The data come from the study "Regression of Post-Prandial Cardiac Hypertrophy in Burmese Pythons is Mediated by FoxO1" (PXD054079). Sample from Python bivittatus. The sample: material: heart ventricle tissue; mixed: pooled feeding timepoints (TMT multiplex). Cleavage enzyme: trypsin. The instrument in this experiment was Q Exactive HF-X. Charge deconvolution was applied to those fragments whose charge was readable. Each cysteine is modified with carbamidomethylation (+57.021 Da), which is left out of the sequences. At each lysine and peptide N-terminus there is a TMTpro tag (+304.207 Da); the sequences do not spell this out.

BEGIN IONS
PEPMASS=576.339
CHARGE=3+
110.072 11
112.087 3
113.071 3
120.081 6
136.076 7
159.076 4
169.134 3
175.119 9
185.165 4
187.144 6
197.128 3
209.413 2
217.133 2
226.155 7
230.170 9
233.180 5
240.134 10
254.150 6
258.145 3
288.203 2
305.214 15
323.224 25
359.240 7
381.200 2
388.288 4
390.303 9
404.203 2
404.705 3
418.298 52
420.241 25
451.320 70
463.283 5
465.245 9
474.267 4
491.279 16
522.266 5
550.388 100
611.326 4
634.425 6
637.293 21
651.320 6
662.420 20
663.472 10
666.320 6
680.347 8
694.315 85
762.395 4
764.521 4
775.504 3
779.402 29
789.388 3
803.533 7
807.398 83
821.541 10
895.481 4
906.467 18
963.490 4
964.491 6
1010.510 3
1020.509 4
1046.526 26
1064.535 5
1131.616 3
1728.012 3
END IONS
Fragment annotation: internal GT 159.076; internal VGT-H2O 240.134; internal VGT 258.145; whole tag 305.214; y1 451.320; b1 465.245; b2 522.266; y2 550.388; b3 637.293; y3 663.472; a4 666.320; b4 694.315; y4 764.521; a5 779.402; b5-H2O 789.388; y5-H2O 803.533; b5 807.398; y5 821.541; b6 906.467; b7 963.490; b8-H2O 1046.526; b8 1064.535
Call: CGN[Deamidated]GIVGTIVK 0.99
Modified residues: deamidation on N3; Elemental formula: C63[13C]14H133N15[15N]4O22S; Source protein: PDZ and LIM domain protein 4 (PDLIM4, A0A9F2R0F8); Residues: 258-268; Neutral mass: 1725.995 Da; Order not shown by the fragments: none